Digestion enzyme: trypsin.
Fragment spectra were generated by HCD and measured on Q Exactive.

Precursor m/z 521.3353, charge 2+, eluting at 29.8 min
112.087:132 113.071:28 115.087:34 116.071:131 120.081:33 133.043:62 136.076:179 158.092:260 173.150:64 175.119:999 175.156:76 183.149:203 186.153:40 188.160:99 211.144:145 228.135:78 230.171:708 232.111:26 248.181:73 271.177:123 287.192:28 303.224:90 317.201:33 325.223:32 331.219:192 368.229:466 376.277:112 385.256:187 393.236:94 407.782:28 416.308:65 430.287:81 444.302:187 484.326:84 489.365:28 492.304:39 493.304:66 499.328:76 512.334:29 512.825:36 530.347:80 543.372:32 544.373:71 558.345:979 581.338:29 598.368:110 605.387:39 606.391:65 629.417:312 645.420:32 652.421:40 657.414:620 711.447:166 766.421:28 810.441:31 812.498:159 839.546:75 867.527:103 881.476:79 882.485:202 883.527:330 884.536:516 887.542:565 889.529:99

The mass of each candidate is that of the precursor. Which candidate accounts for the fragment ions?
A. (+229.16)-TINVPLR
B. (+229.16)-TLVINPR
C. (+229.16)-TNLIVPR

The answer is (+229.16)-TINVPLR, option A.

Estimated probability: 98%
What each peak is:
  112.087 imm(R-NH3)
  158.092 y1-NH3
  175.119 y1
  183.149 int(PL-CO)
  211.144 int(PL)
  228.135 int(IN)
  230.171 whole tag
  271.177 y2-NH3
  303.224 a1
  331.219 b1
  368.229 y3-NH3
  385.256 y3
  416.308 a2
  444.302 b2
  484.326 y4
  512.334 prec-H2O^2+
  512.825 prec-NH3^2+
  530.347 a3
  558.345 b3
  581.338 y5-NH3
  598.368 y5
  629.417 a4
  657.414 b4
  711.447 y6